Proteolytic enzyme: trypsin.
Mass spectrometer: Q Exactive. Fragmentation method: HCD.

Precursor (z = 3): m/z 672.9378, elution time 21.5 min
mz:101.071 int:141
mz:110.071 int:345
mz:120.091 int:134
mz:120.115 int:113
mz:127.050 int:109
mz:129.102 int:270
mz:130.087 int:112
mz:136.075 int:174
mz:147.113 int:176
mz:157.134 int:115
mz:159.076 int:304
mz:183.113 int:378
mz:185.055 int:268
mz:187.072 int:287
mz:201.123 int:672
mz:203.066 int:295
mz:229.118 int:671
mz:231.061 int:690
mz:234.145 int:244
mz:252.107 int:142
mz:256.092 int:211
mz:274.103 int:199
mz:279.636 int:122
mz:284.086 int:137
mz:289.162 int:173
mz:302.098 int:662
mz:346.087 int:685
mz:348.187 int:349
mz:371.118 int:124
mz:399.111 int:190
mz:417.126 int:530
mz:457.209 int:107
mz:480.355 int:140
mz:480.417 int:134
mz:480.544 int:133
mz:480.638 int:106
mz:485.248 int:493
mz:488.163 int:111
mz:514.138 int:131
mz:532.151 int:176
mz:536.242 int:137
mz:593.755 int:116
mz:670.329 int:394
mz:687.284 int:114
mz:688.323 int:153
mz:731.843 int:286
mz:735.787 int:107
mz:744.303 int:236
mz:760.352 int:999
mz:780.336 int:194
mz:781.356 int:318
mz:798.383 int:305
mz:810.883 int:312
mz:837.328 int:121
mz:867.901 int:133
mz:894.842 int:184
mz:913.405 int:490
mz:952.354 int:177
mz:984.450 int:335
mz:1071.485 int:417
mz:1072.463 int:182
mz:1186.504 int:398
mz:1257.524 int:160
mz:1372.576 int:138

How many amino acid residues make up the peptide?
Residues: 19.

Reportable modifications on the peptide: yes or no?
Nope.

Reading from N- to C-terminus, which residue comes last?
K, that is, lysine.

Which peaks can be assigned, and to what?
{"101.07": "immonium Q", "110.07": "immonium H", "129.10": "y1-H2O", "130.09": "y1-NH3", "147.11": "y1", "159.08": "internal SA", "185.06": "internal DS-H2O", "187.07": "internal DA", "201.12": "a2", "203.07": "internal DS", "229.12": "b2", "231.06": "internal DD", "234.15": "y2", "252.11": "internal HN", "256.09": "internal ADS-H2O", "274.10": "internal ADS", "302.10": "internal DDA", "346.09": "internal DDD", "348.19": "y3", "417.13": "internal DDDA", "457.21": "y8++", "485.25": "y4", "536.24": "y10++", "593.76": "y11++", "670.33": "y6", "735.79": "y14-NH3++", "744.30": "y14++", "781.36": "y7-NH3", "798.38": "y7", "837.33": "y16++", "894.84": "y17++", "913.41": "y8", "952.35": "y18++", "984.45": "y9", "1071.49": "y10", "1186.50": "y11", "1257.52": "y12", "1372.58": "y13"}

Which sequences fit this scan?
IDDDADDADSADQGQHNSK
Confidence: confident, 99%